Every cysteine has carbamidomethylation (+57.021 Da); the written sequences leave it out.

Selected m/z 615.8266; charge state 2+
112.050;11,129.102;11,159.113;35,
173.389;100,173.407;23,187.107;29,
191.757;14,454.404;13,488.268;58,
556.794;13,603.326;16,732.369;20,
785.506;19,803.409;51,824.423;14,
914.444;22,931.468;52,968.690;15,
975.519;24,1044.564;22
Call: SVIQAEWLER
Chance of being right: 0.99
Modified residues: none | Calculated mass: 1229.6404 Da | Precursor mass error: -1.5 ppm | Intensity explained: 40% | Bonds covered: 5 of 9 | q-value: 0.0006 | Species: Ferrimicrobium acidiphilum | Precursor neutral mass: 1229.639 Da
Marked peaks: 159.113 = a2+; 187.107 = b2+; 603.326 = y4+; 732.369 = y5+; 803.409 = y6+; 914.444 = y7-NH3+; 931.468 = y7+

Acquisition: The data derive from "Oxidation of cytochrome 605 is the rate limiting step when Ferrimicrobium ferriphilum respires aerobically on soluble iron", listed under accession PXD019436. Sampled organism(s): Ferrimicrobium acidiphilum DSM 19497. The sample: run type: fraction series; strain: DSM 19497; material: cells; fraction: basic reverse phase fraction 08. Proteins were cut into peptides with trypsin. Acquisition details: instrument Orbitrap Fusion, fragmentation HCD.